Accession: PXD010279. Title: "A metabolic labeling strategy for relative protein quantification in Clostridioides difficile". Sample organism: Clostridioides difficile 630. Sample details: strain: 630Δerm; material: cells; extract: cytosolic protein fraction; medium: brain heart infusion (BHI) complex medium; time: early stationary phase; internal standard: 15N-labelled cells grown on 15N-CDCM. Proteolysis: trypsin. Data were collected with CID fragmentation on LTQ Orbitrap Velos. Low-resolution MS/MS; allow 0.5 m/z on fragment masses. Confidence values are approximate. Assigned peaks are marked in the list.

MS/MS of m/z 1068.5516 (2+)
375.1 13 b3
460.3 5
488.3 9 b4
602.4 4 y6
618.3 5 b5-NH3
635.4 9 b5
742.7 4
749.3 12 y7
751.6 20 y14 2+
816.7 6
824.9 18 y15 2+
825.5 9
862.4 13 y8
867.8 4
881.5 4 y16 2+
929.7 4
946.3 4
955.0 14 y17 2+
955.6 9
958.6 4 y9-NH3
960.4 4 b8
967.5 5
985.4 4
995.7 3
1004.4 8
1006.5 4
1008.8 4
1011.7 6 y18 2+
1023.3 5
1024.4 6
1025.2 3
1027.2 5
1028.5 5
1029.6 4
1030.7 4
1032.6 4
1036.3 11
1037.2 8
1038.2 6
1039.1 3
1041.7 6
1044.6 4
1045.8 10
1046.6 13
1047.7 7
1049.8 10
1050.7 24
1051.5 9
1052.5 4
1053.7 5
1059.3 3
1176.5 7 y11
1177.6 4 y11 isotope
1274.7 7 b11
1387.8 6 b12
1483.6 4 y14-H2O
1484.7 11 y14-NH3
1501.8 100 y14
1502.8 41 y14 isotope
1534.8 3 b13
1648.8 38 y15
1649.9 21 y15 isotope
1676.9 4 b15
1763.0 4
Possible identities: {"NIFIFPNNSNIIM(ox)AANQAK": "almost certain"}
Mods: oxidation on M13
Chemical formula: C95H150N26O28S
Mass error: +2.5 ppm
Bonds covered: 10 of 18
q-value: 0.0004
Protein match: Phosphatase (CD630_25610, Q182P9)
Stretches of unproven order: P6-N8, S9-I11, N16-K19